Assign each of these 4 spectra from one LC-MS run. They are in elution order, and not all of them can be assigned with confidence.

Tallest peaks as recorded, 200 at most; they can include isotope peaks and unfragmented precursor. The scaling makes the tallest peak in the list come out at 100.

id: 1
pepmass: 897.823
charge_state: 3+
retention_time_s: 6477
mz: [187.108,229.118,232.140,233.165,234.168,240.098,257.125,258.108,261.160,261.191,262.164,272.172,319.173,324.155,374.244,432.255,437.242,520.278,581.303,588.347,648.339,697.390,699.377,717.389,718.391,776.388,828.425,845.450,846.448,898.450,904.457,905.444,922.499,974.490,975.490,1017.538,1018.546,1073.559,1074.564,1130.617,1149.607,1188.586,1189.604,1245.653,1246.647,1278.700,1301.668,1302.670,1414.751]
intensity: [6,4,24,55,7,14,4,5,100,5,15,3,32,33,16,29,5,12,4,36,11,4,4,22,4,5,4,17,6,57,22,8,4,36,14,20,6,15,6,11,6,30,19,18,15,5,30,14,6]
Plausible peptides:
1. LFIPPEPVQQQIIDVEQEGVLSGR	0.90
Matched intensity: 75%; Order not shown by the fragments: L1-F2, P4-E6, P7-Q11, G19-V20, G23-R24
Assignments: 261.160 b2 | 233.165 a2 | 588.347 y6 | 974.490 y9 | 324.155 int. PPE | 319.173 y3 | 1188.586 y11 | 1301.668 y12 | 432.255 y4 | 232.140 y2 | 717.389 y7 | 845.450 y8 | 374.244 b3 | 262.164 b2 M+1 | 1073.559 y10 | 1302.670 y12 M+1 | 975.490 y9 M+1 | 240.098 int. EQ-H2O | 520.278 int. PPEPV | 648.339 int. PPEPVQ | 234.168 a2 M+1 | 1074.564 y10 M+1 | 846.448 y8 M+1 | 1414.751 y13 | 437.242 int. IPPE | 258.108 int. EQ | 828.425 y8-NH3 | 581.303 int. PVQQQ | 229.118 int. ID | 257.125 int. QQ | 699.377 y7-H2O | 718.391 y7 M+1 | 697.390 b6

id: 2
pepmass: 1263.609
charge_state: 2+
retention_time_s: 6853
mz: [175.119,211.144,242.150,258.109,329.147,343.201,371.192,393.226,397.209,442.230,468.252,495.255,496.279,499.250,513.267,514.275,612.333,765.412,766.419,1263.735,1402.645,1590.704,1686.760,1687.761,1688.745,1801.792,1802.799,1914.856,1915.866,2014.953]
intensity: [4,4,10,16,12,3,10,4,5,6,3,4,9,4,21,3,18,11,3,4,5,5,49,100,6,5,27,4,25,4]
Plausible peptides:
1. ALGEAAVIDPGMFTGSEDVSWFAR	0.90
Matched intensity: 47%; Order not shown by the fragments: A1-G3, P10-D18, V19-W21, F22-A23
Assignments: 1686.760 y15 | 513.267 b6 | 612.333 b7 | 258.109 int. GEA | 329.147 int. GEAA | 765.412 y6 | 242.150 b3 | 371.192 b4 | 442.230 b5 | 1801.792 y16 | 495.255 b6-H2O | 393.226 y3 | 175.119 y1 | 1914.856 y17 | 514.275 b6 M+1 | 766.419 y6 M+1

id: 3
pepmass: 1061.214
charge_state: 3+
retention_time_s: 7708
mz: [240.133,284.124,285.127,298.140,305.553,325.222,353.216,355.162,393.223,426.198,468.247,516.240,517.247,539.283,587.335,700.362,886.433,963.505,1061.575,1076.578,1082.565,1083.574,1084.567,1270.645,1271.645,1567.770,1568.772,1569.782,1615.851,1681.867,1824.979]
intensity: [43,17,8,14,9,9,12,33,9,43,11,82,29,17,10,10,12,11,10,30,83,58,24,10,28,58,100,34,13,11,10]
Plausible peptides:
1. ADPAALDDIVAAVHAALPAESTPVWAIPEDR	0.90
Matched intensity: 80%; Order not shown by the fragments: A1-P3, D7-L17, P18-E20, S21-T22, P23-V24, A26-I27, P28-R31
Assignments: 1568.772 y14 M+1 | 1082.565 y9 | 516.240 y4 | 1083.574 y9 M+1 | 1567.770 y14 | 240.133 int. PAA | 426.198 b5 | 1569.782 y14 M+2 | 355.162 b4 | 517.247 y4 M+1 | 539.283 b6 | 284.124 b3 | 298.140 int. PAE | 353.216 int. PAAL | 886.433 y7 | 468.247 int. PAALD | 700.362 y6 | 1270.645 y11 | 393.223 int. HAAL

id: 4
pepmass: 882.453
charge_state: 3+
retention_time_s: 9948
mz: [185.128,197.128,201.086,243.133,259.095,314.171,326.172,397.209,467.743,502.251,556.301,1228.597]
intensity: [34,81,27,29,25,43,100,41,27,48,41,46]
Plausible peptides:
1. IAELEITEAEEFAVTAIELAPVEAS	0.60
Assignments: 326.172 int. PVE | 502.251 y5 | 1228.597 b11 | 314.171 b3 | 397.209 int. APVE | 556.301 b5 | 185.128 b2

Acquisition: Source organism: Microbacterium sp. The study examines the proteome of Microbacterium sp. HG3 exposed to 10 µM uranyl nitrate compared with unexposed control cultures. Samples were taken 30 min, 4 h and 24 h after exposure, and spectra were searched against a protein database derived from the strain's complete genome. Conditions of this sample: strain: HG3. The enzyme used for digestion was trypsin. For these measurements the instrument was Q Exactive HF.